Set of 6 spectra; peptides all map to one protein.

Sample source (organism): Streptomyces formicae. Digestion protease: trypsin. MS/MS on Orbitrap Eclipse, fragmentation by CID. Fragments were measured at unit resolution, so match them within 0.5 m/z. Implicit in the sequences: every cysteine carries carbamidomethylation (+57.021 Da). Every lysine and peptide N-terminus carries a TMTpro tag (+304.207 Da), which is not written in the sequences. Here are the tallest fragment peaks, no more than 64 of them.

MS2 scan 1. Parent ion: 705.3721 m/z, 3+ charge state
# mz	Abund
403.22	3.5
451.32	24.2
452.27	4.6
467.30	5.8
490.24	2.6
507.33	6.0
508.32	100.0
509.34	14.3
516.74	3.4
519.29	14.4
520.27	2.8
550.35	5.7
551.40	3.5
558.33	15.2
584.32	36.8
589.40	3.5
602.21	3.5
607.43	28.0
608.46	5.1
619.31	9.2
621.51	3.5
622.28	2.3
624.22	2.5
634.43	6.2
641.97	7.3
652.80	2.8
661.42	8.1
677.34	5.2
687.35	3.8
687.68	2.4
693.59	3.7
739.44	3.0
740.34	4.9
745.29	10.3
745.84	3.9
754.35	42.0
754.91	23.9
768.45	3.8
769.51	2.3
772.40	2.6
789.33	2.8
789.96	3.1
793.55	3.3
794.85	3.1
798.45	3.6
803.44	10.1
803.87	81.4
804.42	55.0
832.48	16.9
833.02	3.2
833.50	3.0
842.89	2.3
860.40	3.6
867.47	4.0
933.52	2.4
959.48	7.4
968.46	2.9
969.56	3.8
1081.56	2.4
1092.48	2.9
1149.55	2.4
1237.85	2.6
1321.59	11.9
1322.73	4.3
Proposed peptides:
1) DVPTDPYGGDWVGK: near certain
Fragment matches:
508.32 → y2
803.87 → b12²⁺
754.35 → b11²⁺
584.32 → y8-H2O²⁺
607.43 → y3
451.32 → y1
832.48 → b5 or b13²⁺
519.29 → b2
509.34 → y2 isotope
1321.59 → b10
745.29 → b11-H2O²⁺
661.42 → b10²⁺
641.97 → y9²⁺
608.46 → y3 isotope
452.27 → y1 isotope
1322.73 → b10 isotope
798.45 → y12²⁺
589.40 → y3-H2O
793.55 → y4
1092.48 → b7
520.27 → b2 isotope
1149.55 → b8

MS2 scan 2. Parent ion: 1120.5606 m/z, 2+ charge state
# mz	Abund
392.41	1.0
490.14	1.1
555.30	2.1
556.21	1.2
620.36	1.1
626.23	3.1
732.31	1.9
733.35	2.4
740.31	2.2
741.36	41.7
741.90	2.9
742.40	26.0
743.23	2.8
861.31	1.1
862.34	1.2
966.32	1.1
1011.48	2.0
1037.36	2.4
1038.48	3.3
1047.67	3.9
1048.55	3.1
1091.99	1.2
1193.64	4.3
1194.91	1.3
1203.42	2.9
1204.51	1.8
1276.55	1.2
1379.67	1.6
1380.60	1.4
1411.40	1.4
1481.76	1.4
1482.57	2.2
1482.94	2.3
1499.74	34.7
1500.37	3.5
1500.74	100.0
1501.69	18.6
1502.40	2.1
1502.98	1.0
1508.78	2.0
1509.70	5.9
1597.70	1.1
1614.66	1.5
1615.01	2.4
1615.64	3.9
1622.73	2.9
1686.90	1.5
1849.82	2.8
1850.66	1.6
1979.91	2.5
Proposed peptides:
1) SYADPQAGVWEIEVESR: near certain
Fragment matches:
741.36 → b4
1499.74 → y13
1193.64 → b9
1047.67 → y8
626.23 → b3
1048.55 → y8 isotope
1203.42 → y10
1849.82 → b14
1037.36 → b7
1482.57 → y13-NH3
555.30 → b2
1508.78 → b11
732.31 → y6
1204.51 → y10 isotope
1850.66 → b14 isotope
1379.67 → b10
1380.60 → b10 isotope

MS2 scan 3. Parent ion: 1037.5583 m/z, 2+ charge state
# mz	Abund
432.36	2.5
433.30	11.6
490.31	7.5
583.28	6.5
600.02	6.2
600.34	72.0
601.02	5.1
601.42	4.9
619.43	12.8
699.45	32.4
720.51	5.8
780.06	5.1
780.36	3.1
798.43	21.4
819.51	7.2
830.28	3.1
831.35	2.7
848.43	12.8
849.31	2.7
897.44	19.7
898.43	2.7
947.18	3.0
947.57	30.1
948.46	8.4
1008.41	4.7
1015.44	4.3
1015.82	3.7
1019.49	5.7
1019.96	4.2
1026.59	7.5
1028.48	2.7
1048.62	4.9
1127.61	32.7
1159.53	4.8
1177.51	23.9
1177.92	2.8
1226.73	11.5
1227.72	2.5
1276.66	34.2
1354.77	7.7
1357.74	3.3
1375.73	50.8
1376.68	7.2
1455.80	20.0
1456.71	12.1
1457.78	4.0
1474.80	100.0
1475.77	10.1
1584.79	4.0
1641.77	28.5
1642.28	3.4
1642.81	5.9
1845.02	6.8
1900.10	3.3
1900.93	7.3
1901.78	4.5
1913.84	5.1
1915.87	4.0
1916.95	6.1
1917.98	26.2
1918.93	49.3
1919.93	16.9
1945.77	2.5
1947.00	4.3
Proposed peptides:
1) QGETQVTEVVVPAGAER: near certain
Fragment matches:
1474.80 → b11
600.34 → y6
1375.73 → b10
1276.66 → b9
1127.61 → y11
699.45 → y7
947.57 → b6
1641.77 → y16
1177.51 → b8
798.43 → y8
1455.80 → y14
897.44 → y9
619.43 → b3
848.43 → b5
1456.71 → y14 isotope
433.30 → b1
1226.73 → y12
1475.77 → b11 isotope
948.46 → b6 isotope
1354.77 → y13
1026.59 → y10
490.31 → b2
1376.68 → b10 isotope
583.28 → y6-NH3
720.51 → b4
1048.62 → b7
1159.53 → b8-H2O
1584.79 → y15
1357.74 → b10-H2O
1900.10 → b16
780.36 → y8-H2O
898.43 → y9 isotope
1028.48 → prec-H2O²⁺
849.31 → b5 isotope
432.36 → y4
1227.72 → y12 isotope

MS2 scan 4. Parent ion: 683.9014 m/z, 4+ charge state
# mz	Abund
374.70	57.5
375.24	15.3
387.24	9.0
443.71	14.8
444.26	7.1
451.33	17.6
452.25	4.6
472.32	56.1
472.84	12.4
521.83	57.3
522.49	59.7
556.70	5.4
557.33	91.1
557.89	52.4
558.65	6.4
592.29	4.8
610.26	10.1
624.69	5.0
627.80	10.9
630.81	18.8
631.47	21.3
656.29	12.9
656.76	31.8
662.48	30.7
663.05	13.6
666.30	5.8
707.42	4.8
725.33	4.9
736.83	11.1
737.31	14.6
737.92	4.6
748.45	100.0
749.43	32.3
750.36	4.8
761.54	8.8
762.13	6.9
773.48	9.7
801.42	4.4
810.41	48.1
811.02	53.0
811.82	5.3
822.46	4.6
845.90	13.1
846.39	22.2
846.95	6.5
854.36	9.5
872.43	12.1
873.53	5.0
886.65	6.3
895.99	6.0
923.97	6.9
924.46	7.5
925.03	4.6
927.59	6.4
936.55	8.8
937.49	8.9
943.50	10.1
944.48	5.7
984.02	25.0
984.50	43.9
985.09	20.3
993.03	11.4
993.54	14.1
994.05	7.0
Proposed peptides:
1) LNVAALGVAFDPAVQTLPEAK: near certain
Fragment matches:
748.45 → y4
522.49 → y2
810.41 → y12²⁺
749.43 → y4 isotope
846.39 → y13²⁺
631.47 → b3
630.81 → b10²⁺ or y9²⁺
451.33 → y1
993.54 → b17²⁺
736.83 → y11²⁺ or b12²⁺
943.50 → b7
773.48 → b5
936.55 → b16²⁺
923.97 → y15²⁺
944.48 → b7 isotope
452.25 → y1 isotope

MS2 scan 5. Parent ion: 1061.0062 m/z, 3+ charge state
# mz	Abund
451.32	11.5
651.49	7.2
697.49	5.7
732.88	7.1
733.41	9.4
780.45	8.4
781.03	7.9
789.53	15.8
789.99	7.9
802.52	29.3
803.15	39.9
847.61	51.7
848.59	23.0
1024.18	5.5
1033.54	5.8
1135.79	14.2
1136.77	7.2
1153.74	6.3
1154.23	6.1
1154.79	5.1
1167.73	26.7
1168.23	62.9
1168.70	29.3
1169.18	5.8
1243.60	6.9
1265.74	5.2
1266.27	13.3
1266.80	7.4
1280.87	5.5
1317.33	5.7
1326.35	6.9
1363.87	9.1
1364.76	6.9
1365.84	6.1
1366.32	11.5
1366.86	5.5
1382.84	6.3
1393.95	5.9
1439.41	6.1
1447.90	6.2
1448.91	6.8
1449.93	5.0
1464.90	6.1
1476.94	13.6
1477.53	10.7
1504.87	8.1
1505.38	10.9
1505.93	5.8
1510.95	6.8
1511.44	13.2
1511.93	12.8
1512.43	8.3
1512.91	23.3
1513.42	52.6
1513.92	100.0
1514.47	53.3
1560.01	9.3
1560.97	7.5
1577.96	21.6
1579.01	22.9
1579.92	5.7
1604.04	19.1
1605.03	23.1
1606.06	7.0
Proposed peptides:
1) LLGKDEVTLPLNKPVTVK: near certain
Fragment matches:
1168.23 → b13²⁺
847.61 → y5
802.52 → y9²⁺
1605.03 → y9 isotope
848.59 → y5 isotope
1579.01 → b9 isotope
1577.96 → b9
1604.04 → y9
789.53 → b9²⁺
1135.79 → b5
1266.27 → b15²⁺
1366.32 → b17²⁺
451.32 → y1
1560.01 → b9-H2O
1363.87 → b7
780.45 → b9-H2O²⁺
651.49 → y3
1136.77 → b5 isotope
732.88 → b8²⁺
1364.76 → b7 isotope
1448.91 → b8-NH3 isotope
1382.84 → y17²⁺
1447.90 → b8-NH3
1464.90 → b8
1393.95 → y7
697.49 → y7²⁺

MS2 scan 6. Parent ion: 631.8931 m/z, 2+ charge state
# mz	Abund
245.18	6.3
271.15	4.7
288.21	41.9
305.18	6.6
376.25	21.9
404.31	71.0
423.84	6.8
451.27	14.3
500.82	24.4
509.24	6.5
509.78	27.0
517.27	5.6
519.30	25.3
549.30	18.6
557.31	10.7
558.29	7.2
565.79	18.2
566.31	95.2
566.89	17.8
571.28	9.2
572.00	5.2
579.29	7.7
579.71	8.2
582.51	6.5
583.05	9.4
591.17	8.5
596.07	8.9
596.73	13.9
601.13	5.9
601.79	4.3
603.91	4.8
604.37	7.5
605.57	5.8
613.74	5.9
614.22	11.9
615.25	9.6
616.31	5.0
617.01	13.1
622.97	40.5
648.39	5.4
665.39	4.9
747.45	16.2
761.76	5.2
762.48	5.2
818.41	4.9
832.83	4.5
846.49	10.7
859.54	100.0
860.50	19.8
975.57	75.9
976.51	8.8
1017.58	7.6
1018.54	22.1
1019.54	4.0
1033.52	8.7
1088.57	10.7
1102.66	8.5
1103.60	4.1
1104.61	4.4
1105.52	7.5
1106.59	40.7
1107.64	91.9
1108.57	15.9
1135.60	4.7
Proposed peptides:
1) VPFVVEIR: near certain
Fragment matches:
859.54 → y7
975.57 → b6
404.31 → b1
288.21 → y2
622.97 → prec-H2O²⁺
376.25 → a1
860.50 → y7 isotope
747.45 → b4
846.49 → b5
1088.57 → b7
976.51 → b6 isotope
648.39 → b3
762.48 → y6
271.15 → y2-NH3

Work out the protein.
Outer membrane stress sensor protease DegS (KY5_2774, A0A291Q840).

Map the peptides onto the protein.
VPFVVEIR (346-353), DVPTDPYGGDWVGK (355-368), LLGKDEVTLPLNKPVTVK (715-732), SYADPQAGVWEIEVESR (853-869), LNVAALGVAFDPAVQTLPEAK (881-901), QGETQVTEVVVPAGAER (940-956).

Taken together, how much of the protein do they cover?
Coverage by residue: 95 of 1094 (9%).